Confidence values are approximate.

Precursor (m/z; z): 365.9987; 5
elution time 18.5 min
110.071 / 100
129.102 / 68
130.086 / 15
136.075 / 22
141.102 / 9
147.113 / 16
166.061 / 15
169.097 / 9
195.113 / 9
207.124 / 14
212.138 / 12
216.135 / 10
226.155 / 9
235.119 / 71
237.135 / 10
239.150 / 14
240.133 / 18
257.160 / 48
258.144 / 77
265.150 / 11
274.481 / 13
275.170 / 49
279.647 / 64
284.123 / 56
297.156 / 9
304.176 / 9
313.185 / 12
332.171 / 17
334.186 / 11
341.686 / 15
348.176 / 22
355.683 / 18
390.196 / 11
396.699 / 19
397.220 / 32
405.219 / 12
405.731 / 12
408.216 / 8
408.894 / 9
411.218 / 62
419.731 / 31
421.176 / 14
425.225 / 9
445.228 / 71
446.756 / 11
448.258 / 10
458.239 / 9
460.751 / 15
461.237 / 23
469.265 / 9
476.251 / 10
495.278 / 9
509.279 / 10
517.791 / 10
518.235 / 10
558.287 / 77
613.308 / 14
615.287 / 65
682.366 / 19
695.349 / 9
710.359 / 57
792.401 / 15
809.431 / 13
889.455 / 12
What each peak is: 147.11 [y1] | 275.17 [y2] | 390.20 [y3] | 461.24 [y4] | 558.29 [y5] | 279.65 [y5^2+] | 695.35 [y6] | 348.18 [y6^2+] | 792.40 [y7] | 396.70 [y7^2+] | 889.46 [y8] | 445.23 [y8^2+] | 297.16 [y8^3+] | 408.22 [y11^3+] | 226.16 [b2] | 313.19 [b3] | 419.73 [b7^2+] | 469.27 [b8^2+] | 517.79 [b9^2+] | 129.10 [y1-H2O] | 130.09 [y1-NH3] | 257.16 [y2-H2O] | 258.14 [y2-NH3] | 212.14 [b4-H2O^2+] | 411.22 [b7-NH3^2+] | 460.75 [b8-NH3^2+] | 509.28 [b9-NH3^2+] | 141.10 [PA-CO internal] | 169.10 [PA internal] | 195.11 [PP internal] | 207.12 [PH-CO internal] | 216.14 [SK internal] | 235.12 [PH internal] | 237.14 [HV internal] | 284.12 [PAD internal] | 332.17 [PPH internal] | 334.19 [PHV internal] | 476.25 [PSKY internal] | 518.24 [PHPAD internal] | 615.29 [PPHPAD internal] | 710.36 [PSKYPH internal] | 110.07 [immonium H] | 136.08 [immonium Y]
Plausible peptides:
  KPSKYPHVPPHPADQK (prob. 98%)
Precursor mass error: -3.5 ppm
Share of listed intensity explained: 82%
Bonds covered: 12 of 15
Observed mass: 1824.957 Da

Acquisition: The sample derives from Homo sapiens. Peptides were produced with trypsin as the protease. Ion dissociation was performed by HCD.